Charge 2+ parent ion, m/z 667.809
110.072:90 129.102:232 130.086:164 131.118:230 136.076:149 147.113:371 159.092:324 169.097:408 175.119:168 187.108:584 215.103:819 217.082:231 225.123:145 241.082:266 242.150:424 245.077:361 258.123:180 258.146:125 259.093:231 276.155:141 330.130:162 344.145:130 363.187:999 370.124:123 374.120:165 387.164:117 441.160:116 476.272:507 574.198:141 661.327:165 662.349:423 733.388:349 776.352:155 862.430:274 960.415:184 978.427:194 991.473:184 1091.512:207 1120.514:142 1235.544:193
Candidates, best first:
  VDEEEAWISEK (prob. 0.99)
Theoretical neutral mass: 1333.6038 Da; Matched intensity: 73%; Cleavages seen: 10 of 10; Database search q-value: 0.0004; Precursor neutral mass: 1333.603 Da; Residues whose order the peaks leave open: none
Assigned peaks: 129.102 y1-H2O, 130.086 y1-NH3, 147.113 y1, 159.092 Imm-W, 187.108 a2, 215.103 b2, 217.082 int SE, 241.082 int EE-H2O, 245.077 int DE, 258.123 int AW, 258.146 y2-H2O, 259.093 int EE, 276.155 y2, 330.130 int EEA, 344.145 b3, 363.187 y3, 374.120 int DEE, 387.164 int EAW, 476.272 y4, 662.349 y5, 733.388 y6, 862.430 y7, 991.473 y8, 1120.514 y9, 1235.544 y10

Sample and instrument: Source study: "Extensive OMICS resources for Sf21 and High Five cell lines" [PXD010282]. The study's record names Spodoptera frugiperda and Trichoplusia ni. The sample: strain: Sf21; material: cells; extract: tryptic peptides, high pH reversed-phase prefractionated; method: MaxQuant Andromeda peak list, HCD FTMS. Digestion protease: trypsin. Fragment m/z values are singly charged equivalents where a charge could be assigned, and as recorded otherwise.